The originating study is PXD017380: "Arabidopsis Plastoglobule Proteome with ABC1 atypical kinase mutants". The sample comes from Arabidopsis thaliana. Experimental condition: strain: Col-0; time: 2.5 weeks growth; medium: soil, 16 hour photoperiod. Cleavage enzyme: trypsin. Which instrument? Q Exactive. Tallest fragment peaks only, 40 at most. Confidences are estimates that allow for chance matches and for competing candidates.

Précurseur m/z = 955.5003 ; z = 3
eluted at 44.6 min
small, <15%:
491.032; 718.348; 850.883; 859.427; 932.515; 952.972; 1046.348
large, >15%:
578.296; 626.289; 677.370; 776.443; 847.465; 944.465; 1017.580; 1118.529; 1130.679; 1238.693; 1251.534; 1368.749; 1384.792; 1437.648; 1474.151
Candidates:
1) VSPAIDHLDATDSDPLSLGLAVVGM(ox)LNK: 90%
Mods: oxidation on M25
Formula: C124H206N32O43S
Cleavages seen: 8 of 27
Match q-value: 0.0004
Protein: 12-oxophytodienoate reductase 3 (OPR3, Q9FUP0)
Position in protein: 239-266
Protein's organism: Arabidopsis thaliana
Measured neutral mass: 2863.479 Da
Assigned peaks:
578.296	y5
677.370	y6 +V
776.443	y7 +V
847.465	y8 +A
1017.580	y10 +GL
1130.679	y11 +L
1437.648	b14
952.972	b19^2